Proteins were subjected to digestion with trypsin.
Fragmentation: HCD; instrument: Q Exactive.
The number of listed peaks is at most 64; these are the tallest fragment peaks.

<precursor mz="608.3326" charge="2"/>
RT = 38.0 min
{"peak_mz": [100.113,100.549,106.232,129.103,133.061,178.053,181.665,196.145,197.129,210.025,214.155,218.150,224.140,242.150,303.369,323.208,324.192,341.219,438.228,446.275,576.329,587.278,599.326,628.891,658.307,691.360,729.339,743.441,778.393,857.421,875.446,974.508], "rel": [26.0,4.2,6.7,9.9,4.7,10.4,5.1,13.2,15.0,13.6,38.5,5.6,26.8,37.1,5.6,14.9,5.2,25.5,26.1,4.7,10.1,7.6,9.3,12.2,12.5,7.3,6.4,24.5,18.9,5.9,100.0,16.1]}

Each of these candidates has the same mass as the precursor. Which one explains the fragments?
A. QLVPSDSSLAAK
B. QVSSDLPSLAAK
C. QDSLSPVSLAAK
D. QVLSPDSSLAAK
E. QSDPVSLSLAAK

(A)

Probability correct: 99%
What each peak is:
mz,ion
875.446,y9
214.155,a2
242.150,b2
224.140,b2-H2O
438.228,y9++
341.219,b3
778.393,y8
974.508,y10
197.129,int(VP)
323.208,b3-H2O
576.329,y6
129.103,y1-H2O
599.326,precursor-H2O++
691.360,y7
218.150,y2
324.192,b3-NH3